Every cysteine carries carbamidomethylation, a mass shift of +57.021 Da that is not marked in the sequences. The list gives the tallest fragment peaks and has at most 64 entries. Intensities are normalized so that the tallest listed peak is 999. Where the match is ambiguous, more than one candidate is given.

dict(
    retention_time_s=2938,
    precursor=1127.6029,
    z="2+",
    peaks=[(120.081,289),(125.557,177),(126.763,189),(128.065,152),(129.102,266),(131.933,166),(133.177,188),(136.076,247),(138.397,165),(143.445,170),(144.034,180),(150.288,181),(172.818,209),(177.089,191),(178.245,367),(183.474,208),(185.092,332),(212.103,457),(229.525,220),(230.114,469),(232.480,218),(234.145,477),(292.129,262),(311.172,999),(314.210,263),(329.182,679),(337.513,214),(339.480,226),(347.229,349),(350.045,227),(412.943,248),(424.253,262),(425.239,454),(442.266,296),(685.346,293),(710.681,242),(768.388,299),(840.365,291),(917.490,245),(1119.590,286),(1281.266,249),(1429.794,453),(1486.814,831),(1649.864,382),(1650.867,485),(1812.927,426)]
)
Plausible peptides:
1. QTVLYYGPSSLKDIDNLLSK (confidence 90%)
Molecular formula: C102H164N24O33
Precursor mass error: +0.9 ppm
Bonds covered: 9 of 19
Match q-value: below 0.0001
Neutral mass: 2253.191 Da
Residues whose order the peaks leave open: Q1-T2, P8-K12, D13-L17, S19-K20
Annotation: y1-H2O (129.102), Y immonium (136.076), internal PS (185.092), b2-H2O (212.103), b2 (230.114), y2 (234.145), b3-H2O (311.172), internal TVL (314.210), b3 (329.182), y3 (347.229), b4-H2O (424.253), b4-NH3 (425.239), b4 (442.266), b6 (768.388), y8 (917.490), y13 (1429.794), y14 (1486.814), y15 (1649.864), y15 iso1 (1650.867), y16 (1812.927)

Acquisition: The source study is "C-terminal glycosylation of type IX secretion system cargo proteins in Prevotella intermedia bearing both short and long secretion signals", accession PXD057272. The sample derives from Prevotella intermedia ATCC 25611 = DSM 20706. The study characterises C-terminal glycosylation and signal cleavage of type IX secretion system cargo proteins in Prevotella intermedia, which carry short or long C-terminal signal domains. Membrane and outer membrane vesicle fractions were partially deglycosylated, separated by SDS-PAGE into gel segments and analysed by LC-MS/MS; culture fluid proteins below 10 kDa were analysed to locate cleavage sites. Conditions of this sample: strain: ATCC 25611; medium: brain-heart infusion and tryptic soy broth with hemin, vitamin K and cysteine; time: 24 h growth. The peptides result from digestion with trypsin. The data come from Orbitrap Fusion Lumos.